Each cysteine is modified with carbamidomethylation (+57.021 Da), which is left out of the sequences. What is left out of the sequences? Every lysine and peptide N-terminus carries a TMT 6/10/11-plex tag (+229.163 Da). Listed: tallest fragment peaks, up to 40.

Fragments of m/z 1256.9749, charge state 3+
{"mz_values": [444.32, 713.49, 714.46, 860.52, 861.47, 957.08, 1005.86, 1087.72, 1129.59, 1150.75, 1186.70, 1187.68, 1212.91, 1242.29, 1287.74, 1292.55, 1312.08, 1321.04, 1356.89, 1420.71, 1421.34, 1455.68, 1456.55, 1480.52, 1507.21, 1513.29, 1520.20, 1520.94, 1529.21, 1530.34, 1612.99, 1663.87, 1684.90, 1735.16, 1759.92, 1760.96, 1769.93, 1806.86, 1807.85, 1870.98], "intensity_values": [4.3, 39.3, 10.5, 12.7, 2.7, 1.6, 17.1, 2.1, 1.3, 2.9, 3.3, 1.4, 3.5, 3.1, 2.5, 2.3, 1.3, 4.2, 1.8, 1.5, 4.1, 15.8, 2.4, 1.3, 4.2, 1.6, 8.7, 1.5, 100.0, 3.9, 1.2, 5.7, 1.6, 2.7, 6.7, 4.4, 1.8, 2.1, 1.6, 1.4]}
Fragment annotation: y4 (444.32), y7 (713.49), y11 (1129.59), y17 (1759.92), y25++ (1292.55), y29++ (1455.68), y35++ (1735.16), b7 (860.52), b10 (1087.72), b11 (1186.70), b12 (1287.74), b19++ (1005.86), b23++ (1212.91), b25++ (1321.04), b29++ (1529.21), b29-H2O++ or b29-NH3++ (1520.20), y7 isotope (714.46), b7 isotope (861.47), b11 isotope (1187.68), y17 isotope (1760.96)
Rank 1: ATGSAQDGAVVTPSRPLGDTLTVSEAETDPGDVLGR
P(correct): 90%
Theoretical neutral mass: 3767.9016 Da | Mass error: +0.3 ppm | Order not shown by the fragments: T2-D7, G8-V10, P13-D19, T20-V23, S24-E25, A26-D29, P30-D32, V33-R36

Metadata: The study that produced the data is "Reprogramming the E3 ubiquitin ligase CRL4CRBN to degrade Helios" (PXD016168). Source species: Homo sapiens. Experimental condition: run type: fraction series; strain: Jurkat; material: cells; health: T-cell acute lymphoblastic leukemia cell line; time: 4 hours; tmt channels: vehicle (DMSO) x3, ALV1 1 µM, ALV2 1 µM; fraction: 13. Digestion protease: trypsin. The fragmentation method was CID, and the measurements were made on Orbitrap Fusion Lumos. Fragment masses are of low resolution, good to about 0.5 m/z.